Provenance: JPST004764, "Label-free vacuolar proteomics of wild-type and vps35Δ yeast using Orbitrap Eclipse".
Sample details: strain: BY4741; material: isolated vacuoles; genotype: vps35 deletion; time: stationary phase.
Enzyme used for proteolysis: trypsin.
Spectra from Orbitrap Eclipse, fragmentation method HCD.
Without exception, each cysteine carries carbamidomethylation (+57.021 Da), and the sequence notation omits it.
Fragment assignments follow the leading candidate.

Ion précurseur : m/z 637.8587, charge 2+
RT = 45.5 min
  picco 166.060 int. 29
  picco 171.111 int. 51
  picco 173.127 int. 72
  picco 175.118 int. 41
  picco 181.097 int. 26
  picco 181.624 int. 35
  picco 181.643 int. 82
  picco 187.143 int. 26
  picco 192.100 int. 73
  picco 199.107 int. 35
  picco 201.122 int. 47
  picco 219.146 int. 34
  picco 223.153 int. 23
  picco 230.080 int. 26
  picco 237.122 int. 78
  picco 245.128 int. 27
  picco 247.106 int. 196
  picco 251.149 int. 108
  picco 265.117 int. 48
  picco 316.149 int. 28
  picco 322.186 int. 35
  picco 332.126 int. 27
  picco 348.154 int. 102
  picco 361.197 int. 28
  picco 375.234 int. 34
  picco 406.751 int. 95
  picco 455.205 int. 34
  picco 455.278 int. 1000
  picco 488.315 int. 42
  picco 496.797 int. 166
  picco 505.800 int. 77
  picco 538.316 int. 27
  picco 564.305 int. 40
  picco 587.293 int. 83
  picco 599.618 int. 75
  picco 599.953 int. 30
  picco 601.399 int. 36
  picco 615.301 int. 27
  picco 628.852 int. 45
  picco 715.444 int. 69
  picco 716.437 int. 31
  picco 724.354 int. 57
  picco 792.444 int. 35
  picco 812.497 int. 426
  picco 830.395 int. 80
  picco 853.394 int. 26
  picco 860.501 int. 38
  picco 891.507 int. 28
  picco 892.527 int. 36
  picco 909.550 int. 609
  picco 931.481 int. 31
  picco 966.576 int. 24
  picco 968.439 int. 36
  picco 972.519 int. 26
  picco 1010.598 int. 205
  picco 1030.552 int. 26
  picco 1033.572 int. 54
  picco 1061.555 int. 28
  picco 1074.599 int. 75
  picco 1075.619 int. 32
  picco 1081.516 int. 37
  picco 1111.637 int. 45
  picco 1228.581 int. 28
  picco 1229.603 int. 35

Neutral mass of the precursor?
1273.703 Da; that is (m/z − 1.00728) times 2.

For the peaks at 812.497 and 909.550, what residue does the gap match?
The residue mass of proline (P) is 97.053, which matches the gap of 97.053.

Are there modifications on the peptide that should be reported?
None to report.

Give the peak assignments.
y1 +R = 175.118 | y3 +SL = 375.234 | y4 +L = 488.315 | y5 +L = 601.399 | y6 +N = 715.444 | y7 +P = 812.497 | y7 2+ = 406.751 | y8 +P = 909.550 | y8 2+ = 455.278 | y9 +T = 1010.598 | y9 2+ = 505.800 | y10 +T = 1111.637 | b2 +YT = 265.117 | y8-NH3 = 892.527 | y9-H2O 2+ = 496.797 | b2-H2O = 247.106 | b3-H2O = 348.154 | a2 = 237.122 | precursor-H2O 2+ = 628.852 | int TP-CO = 171.111 | int LS-CO = 173.127 | int TP-H2O = 181.097 | int TP = 199.107 | int LS = 201.122

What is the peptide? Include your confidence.
YTTPPNLLSLR (0.99)
Probable second peptide in the scan: LHAMEVFLNEHPEWR, 3+, precursor 636.64. Ions: b2 = 251.149 | b3 = 322.186 | y2 = 361.197 | y4 = 587.293 | y5 = 724.354 | y6 = 853.394